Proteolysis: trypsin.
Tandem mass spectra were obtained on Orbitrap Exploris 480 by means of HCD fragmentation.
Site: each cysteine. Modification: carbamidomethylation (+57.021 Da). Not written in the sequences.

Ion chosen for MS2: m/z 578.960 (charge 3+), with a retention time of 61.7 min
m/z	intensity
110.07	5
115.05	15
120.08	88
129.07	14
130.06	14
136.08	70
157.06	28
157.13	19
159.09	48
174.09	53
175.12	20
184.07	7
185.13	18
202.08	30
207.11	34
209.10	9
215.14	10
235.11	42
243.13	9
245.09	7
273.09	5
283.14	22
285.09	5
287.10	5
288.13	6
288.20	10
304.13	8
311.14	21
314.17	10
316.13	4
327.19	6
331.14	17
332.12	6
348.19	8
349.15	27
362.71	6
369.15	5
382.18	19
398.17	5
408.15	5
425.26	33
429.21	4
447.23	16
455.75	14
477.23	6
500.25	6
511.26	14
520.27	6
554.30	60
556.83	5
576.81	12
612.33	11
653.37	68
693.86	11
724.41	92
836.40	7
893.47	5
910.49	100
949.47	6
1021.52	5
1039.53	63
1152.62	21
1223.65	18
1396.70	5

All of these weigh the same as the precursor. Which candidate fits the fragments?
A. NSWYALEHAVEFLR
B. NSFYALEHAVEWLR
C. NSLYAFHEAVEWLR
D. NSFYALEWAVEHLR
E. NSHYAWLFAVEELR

(D)
Matched b and y ions: 3 for A, 13 for B, 5 for C, 19 for D and 4 for E.

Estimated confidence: confident
Identified fragments: 110.07 imm. H; 120.08 imm. F; 136.08 imm. Y; 157.13 AL-CO internal; 159.09 imm. W; 174.09 a2; 175.12 y1; 184.07 b2-H2O; 185.13 AL internal; 202.08 b2; 207.11 SF-CO internal; 215.14 LE-CO internal; 235.11 SF internal; 243.13 LE internal; 283.14 FY-CO internal; 288.13 EW-CO internal; 288.20 y2; 311.14 FY internal; 314.17 ALE internal; 316.13 EW internal; 327.19 y5 2+; 331.14 b3-H2O; 332.12 b3-NH3; 348.19 YAL internal; 349.15 b3; 362.71 y6 2+; 382.18 FYA internal; 398.17 SFY internal; 425.26 y3; 429.21 LEW internal; 447.23 y7-NH3 2+; 455.75 y7 2+; 477.23 YALE internal; 500.25 ALEW internal; 511.26 y8-H2O 2+; 520.27 y8 2+; 554.30 y4; 576.81 y9 2+; 612.33 y10 2+; 653.37 y5; 693.86 y11 2+; 724.41 y6; 893.47 y7-NH3; 910.49 y7; 1021.52 y8-H2O; 1039.53 y8; 1152.62 y9; 1223.65 y10